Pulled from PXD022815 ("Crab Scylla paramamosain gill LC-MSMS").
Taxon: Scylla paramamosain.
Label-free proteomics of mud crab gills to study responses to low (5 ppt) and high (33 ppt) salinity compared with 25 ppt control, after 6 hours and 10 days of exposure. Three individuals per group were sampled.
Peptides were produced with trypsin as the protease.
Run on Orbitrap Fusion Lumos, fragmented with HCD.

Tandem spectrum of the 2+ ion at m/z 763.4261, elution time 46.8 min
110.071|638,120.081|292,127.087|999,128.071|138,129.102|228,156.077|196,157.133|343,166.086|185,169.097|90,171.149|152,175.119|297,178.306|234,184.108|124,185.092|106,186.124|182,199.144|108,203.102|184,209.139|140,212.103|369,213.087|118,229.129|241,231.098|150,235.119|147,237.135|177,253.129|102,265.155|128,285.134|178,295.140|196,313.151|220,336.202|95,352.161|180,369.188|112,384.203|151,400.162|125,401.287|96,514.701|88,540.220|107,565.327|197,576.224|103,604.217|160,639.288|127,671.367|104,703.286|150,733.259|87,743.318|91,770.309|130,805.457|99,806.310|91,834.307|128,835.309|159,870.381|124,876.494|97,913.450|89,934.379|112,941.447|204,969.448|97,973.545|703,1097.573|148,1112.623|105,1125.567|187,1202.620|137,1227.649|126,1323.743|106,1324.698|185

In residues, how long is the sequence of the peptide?
The peptide has 13 residues.

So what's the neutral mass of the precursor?
1524.838 Da, from (m/z − 1.00728) × 2.

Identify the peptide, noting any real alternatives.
{"AIPDRPAFQELIR": 0.99}

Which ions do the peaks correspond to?
y1+: 175.119
y3+: 401.287
y6+: 805.457
y7+: 876.494
y8+: 973.545
y9++: 565.327
y11++: 671.367
b10+: 1125.567
y9-NH3+: 1112.623
y10-NH3+: 1227.649
y11-NH3+: 1324.698
a2+: 157.133
a10+: 1097.573
int(PDR): 369.188
imm F: 120.081

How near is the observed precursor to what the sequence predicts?
Calculated m/z 763.4279 implies an error of -2.4 ppm.